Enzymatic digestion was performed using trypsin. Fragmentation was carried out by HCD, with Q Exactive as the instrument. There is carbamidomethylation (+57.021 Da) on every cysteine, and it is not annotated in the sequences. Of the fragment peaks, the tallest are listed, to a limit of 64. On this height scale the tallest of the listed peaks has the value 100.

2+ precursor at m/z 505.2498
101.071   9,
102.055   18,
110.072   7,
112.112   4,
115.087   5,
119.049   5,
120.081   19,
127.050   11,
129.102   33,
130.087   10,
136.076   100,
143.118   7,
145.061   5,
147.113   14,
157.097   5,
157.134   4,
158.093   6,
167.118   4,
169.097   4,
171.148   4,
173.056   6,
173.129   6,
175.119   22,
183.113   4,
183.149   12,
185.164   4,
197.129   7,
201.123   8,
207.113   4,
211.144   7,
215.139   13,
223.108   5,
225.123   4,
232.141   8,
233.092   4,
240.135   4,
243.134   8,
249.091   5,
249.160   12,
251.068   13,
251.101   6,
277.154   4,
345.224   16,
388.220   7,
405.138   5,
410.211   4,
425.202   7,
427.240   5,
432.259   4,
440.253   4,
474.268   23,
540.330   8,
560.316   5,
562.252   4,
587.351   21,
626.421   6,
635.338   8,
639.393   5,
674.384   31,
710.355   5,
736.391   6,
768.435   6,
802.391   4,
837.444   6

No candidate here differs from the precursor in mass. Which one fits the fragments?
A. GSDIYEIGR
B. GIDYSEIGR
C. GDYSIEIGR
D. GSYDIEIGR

C: GDYSIEIGR.

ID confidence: 99%
Peak labels: Imm-E = 102.055 | Imm-Y = 136.076 | a2 = 145.061 | y1-17 = 158.093 | b2 = 173.056 | y1 = 175.119 | y2 = 232.141 | y3 = 345.224 | b4-18 = 405.138 | y4 = 474.268 | y5 = 587.351 | y6 = 674.384 | y7 = 837.444